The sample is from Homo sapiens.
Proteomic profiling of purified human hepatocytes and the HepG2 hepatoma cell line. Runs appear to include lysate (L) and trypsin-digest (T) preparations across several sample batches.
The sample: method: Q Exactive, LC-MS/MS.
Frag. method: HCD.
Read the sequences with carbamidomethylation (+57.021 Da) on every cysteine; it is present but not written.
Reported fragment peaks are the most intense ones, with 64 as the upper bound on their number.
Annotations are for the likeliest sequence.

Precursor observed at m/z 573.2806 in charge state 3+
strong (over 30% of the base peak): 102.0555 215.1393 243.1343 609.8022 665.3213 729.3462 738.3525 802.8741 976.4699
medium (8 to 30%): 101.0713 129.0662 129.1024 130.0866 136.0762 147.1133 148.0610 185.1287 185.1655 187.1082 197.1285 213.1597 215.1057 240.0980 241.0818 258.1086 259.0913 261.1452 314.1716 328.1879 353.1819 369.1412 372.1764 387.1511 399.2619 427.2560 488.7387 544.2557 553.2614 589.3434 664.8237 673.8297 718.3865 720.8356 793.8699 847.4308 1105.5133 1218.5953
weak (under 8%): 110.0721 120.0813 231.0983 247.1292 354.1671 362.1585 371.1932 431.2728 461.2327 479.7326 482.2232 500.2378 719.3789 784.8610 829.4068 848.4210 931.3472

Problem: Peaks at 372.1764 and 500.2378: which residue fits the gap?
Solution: Measured gap 128.0614 versus residue mass 128.0586: a match to glutamine (Q).

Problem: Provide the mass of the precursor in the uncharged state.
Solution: Evaluating 3 × (m/z − 1.00728) gives 1716.820 Da.

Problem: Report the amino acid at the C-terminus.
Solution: K = lysine.

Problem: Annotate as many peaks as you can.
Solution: 147.1133: y1 +K, 431.2728: y3 +RQ, 589.3434: y5 +SA, 718.3865: y6 +E, 847.4308: y7 +E, 976.4699: y8 +E, 488.7387: y8^2, 1105.5133: y9 +E, 553.2614: y9^2, 1218.5953: y10 +L, 609.8022: y10^2, 673.8297: y11^2 +Q, 738.3525: y12^2 +E, 802.8741: y13^2 +E, 243.1343: b2 +LE, 372.1764: b3 +E, 500.2378: b4 +Q, 129.1024: y1-18, 130.0866: y1-17, 479.7326: y8-18^2, 544.2557: y9-18^2, 664.8237: y11-18^2, 665.3213: y11-17^2, 729.3462: y12-18^2, 793.8699: y13-18^2, 354.1671: b3-18, 482.2232: b4-18, 215.1393: a2, 231.0983: int EE-28, 240.0980: int EQ-18, 241.0818: int EE-18, 258.1086: int EQ, 259.0913: int EE, 353.1819: int EQL-18, 369.1412: int EEQ-18, 371.1932: int EQL, 387.1511: int EEQ, 101.0713: immonium Q, 102.0555: immonium E

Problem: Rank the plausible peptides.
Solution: LEEQLEEEESARQK
Match confidence: 99%

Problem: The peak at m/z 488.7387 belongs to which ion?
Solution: The ion observed at m/z 488.7387 is y8^2. It represents the last 8 residues (EEESARQK), charge 2+.

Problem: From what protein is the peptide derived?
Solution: Myosin-9 (MYH9, P35579), residues 948 to 961.

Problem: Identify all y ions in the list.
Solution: y1, y3, y5, y6, y7, y8, y9, y10, y11, y12 and y13.